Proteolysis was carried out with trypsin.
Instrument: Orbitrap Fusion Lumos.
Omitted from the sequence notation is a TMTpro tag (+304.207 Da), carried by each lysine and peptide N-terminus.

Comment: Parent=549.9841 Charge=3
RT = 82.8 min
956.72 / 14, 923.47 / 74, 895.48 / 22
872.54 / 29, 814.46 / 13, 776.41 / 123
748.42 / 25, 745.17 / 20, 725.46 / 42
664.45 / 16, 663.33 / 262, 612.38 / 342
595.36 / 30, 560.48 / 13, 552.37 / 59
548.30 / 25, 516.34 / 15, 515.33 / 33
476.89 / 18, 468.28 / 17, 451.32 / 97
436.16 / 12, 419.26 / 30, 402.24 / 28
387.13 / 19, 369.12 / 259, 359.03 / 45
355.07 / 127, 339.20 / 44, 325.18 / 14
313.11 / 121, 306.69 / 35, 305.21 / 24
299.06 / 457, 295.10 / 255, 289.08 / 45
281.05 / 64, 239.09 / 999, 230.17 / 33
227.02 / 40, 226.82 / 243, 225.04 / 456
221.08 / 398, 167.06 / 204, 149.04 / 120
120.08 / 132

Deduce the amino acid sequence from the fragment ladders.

The precursor m/z of 549.9841 at charge 3+ translates to a neutral mass of 1646.930 Da.

From the C-terminus, the y series, with water plus one proton (19.018) as its origin:
y? 402.24: +383.22 = an unresolved gap
y? 515.33: +113.09 = L/I
y? 612.38: +97.05 = P
y? 725.46: +113.08 = L/I
y? 872.54: +147.08 = F
From: last y ion; to: whole peptide (MH+); difference: 775.40 = an unresolved gap

Reading the b ions from the N-terminus, with a proton (1.007) as the start:
b1 419.26: +418.25 = N with the terminal +304.21
b2 548.30: +129.04 = E
b3 663.33: +115.03 = D
b4 776.41: +113.08 = L/I
b5 923.47: +147.06 = F

The steps fix NEDLFLPL{383.22}, where a mass stands for residues that they leave open. Each L may be isoleucine.

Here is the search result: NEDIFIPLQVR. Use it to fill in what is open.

QVR weighs 383.228, for the gap of 383.22.
Calculated mass 1646.932 Da; observed 1646.930 Da.

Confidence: 0.99
Peaks accounted for: 402.24 y(3), 515.33 y(4), 612.38 y(5), 306.69 y(5)++, 725.46 y(6), 872.54 y(7), 419.26 b(1), 548.30 b(2), 663.33 b(3), 776.41 b(4), 923.47 b(5), 595.36 y(5)-NH3, 748.42 a(4), 895.48 a(5), 339.20 int PLQ, 120.08 Imm-F, 305.21 tag ion